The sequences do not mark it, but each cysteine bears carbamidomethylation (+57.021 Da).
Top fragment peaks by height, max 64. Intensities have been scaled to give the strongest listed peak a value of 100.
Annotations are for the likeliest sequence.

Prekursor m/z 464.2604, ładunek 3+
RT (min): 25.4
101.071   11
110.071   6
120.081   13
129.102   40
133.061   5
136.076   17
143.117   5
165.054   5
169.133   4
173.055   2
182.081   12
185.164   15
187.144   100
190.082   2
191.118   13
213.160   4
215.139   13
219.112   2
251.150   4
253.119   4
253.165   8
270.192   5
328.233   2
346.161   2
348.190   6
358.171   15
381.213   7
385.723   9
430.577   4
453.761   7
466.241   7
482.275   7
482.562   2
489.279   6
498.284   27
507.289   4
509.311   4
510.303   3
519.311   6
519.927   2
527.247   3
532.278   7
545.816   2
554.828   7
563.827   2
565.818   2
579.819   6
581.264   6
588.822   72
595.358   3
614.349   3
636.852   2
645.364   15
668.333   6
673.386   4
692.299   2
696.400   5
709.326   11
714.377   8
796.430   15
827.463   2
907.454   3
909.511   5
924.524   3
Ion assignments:
182.081  y1 +Y
253.119  y2 +A
381.213  y3 +K
509.311  y4 +K
348.190  y6++ +GE
907.454  y8 +PD
532.278  y9++ +R
588.822  y10++ +I
645.364  y11++ +L
430.577  y11+++
215.139  b2 +TL
696.400  b6
579.819  y10-H2O++
636.852  y11-NH3++
187.144  a2
173.055  internal DG
270.192  internal IR
328.233  internal KKA
482.275  internal IRPD
527.247  internal PDGEK
136.076  imm(Y)
Top candidate: TLIRPDGEKKAY
Conf.: 99%
Modifications: none
Chemical formula: C62H103N17O19
Monoisotopic mass: 1389.7616 Da
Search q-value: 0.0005
Organism: Homo sapiens
Precursor neutral mass: 1389.759 Da
Cleavage: one end was not made by the enzyme
Residues the ladder does not order: P5-D6, G7-E8

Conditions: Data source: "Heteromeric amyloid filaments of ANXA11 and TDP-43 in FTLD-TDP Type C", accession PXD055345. The material is from Homo sapiens. Sample details: material: prefrontal cortex, sarkosyl-insoluble filament extract; clinical group: FTLD-TDP type C; extract: sarkosyl-insoluble, chymotrypsin digest; fraction: 2. Proteins were subjected to digestion with chymotrypsin. MS2 spectra: HCD, acquired on Q Exactive Plus.